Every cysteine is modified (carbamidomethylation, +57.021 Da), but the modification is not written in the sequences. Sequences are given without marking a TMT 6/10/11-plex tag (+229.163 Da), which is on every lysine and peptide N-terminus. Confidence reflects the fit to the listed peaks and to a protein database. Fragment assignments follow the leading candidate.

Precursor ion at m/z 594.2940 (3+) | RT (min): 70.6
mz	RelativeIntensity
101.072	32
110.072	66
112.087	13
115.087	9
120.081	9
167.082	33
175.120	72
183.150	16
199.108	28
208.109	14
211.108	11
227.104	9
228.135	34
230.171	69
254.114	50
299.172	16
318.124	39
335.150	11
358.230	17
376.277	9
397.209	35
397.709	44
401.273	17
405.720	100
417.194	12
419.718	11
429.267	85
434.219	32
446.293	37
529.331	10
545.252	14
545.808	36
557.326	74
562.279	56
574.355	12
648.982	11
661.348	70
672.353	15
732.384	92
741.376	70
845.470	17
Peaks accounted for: y1 (175.120), y2 (335.150), y3 (434.219), y4 (562.279), y5 (661.348), y6 (732.384), y7 (845.470), b2 (358.230), b3 (429.267), b4 (557.326), b5 (672.353), y2-NH3 (318.124), y3-NH3 (417.194), y4-NH3 (545.252), b6-H3PO4 (741.376), a3 (401.273), a4 (529.331), internal VQ (228.135), internal AVQ (299.172), imm. Q (101.072), imm. R-NH3 (112.087), intact tag (230.171)
Assignment: AGAQDS[+79.9663]PLAVQVCR
Conf.: near certain, 99%
Modifications: phosphorylation on S6
Chemical formula: C68[13C]4H123N21[15N]O26PS
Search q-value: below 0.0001
Taxon: Mus musculus
Observed mass: 1779.860 Da
Order taken from the database: A1-G2, S6-P7

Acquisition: The analysed material came from Mus musculus. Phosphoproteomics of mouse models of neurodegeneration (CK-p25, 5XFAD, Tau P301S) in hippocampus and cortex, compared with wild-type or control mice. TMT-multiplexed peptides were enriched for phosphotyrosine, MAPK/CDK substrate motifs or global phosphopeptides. Conditions of this sample: method: TMT labelled, phosphopeptide enrichment, LC-MS/MS. The proteins had been digested by trypsin. Ions fragmented via HCD.